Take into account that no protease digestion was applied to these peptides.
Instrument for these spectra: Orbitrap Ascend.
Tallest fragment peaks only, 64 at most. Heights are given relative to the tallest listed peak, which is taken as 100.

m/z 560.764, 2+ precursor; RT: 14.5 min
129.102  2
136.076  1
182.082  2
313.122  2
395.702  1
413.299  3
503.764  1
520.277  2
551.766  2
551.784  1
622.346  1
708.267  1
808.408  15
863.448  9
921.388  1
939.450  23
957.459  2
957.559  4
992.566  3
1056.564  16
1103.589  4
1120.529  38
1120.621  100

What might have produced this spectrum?
AKRHEGEMY [almost certain]

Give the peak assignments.
ion	m/z
immonium Y	136.076
y1	182.082
y2	313.122
b7-H2O^2	395.702
b5	622.346
b7	808.408
y7	921.388
b8	939.450
precursor	1120.529

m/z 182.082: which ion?
m/z 182.082 is y1: the last residue (Y), charge 1+.

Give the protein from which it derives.
AT-rich interactive domain-containing protein 1A (ARID1A, O14497), residues 1381 to 1389.

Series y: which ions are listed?
y1, y2 and y7.

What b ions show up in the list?
b5, b7 and b8.